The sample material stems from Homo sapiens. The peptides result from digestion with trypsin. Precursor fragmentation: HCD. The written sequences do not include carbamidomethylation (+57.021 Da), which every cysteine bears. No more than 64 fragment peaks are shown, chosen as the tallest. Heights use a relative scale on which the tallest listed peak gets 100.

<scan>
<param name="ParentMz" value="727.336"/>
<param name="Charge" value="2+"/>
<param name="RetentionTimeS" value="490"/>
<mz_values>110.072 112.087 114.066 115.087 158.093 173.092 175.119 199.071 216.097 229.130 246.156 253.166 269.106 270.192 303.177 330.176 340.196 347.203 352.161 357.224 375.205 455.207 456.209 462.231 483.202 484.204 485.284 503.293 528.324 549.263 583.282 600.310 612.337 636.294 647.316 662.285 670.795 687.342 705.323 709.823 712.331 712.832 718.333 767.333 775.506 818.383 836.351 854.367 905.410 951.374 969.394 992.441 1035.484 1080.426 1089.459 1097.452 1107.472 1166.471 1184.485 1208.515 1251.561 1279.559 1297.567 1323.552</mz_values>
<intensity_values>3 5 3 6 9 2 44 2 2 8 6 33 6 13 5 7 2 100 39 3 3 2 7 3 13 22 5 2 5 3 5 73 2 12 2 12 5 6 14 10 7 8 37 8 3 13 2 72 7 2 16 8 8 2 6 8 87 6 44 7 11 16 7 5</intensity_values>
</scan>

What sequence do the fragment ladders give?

With m/z 727.336 and charge 2+, the precursor has a neutral mass of 1452.657 Da.

Here is the y series, read from the C-terminus and starting from water plus a proton (19.018):
y1 175.119: +156.101 = R
y2 246.156: +71.037 = A
y3 347.203: +101.047 = T
y4 462.231: +115.028 = D
y5 549.263: +87.032 = S
y6 636.294: +87.031 = S
y7 767.333: +131.039 = M
y8 854.367: +87.034 = S
y9 969.394: +115.027 = D
y10 1097.452: +128.058 = Q
y11 1184.485: +87.033 = S
From the last y ion to the whole peptide (MH+): 269.18 = maybe L/I + R; order not shown

b ions in order from the N-terminus, measured from a proton (1.007):
b2 270.192: +269.185 = maybe L/I + R; order not shown
b3 357.224: +87.032 = S
b4 485.284: +128.060 = Q
b5 600.310: +115.026 = D
b6 687.342: +87.032 = S
b7 818.383: +131.041 = M
b8 905.410: +87.027 = S
b9 992.441: +87.031 = S
b10 1107.472: +115.031 = D
b11 1208.515: +101.043 = T
b12 1279.559: +71.044 = A
Last b ion to MH+ minus water: 156.10 = R

From these steps alone: {269.185}SQDSMSSDTAR.

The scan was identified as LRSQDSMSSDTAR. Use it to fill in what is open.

LR weighs 269.185, for the gap of 269.185.
Total: 1452.663 Da calculated, 1452.657 Da from the precursor.

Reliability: secure, 99%
Assignments: 112.087 R-NH3 immonium; 158.093 y1-NH3; 173.092 internal-TA; 175.119 y1; 216.097 internal-SQ; 229.130 y2-NH3; 246.156 y2; 253.166 b2-NH3; 270.192 b2; 330.176 y3-NH3; 340.196 b3-NH3; 347.203 y3; 357.224 b3; 462.231 y4; 485.284 b4; 549.263 y5; 583.282 b5-NH3; 600.310 b5; 636.294 y6; 662.285 y12-NH3^2; 670.795 y12^2; 687.342 b6; 718.333 precursor-H2O^2; 767.333 y7; 818.383 b7; 836.351 y8-H2O; 854.367 y8; 905.410 b8; 951.374 y9-H2O; 969.394 y9; 992.441 b9; 1080.426 y10-NH3; 1089.459 b10-H2O; 1097.452 y10; 1107.472 b10; 1166.471 y11-H2O; 1184.485 y11; 1208.515 b11; 1251.561 a12; 1279.559 b12; 1323.552 y12-NH3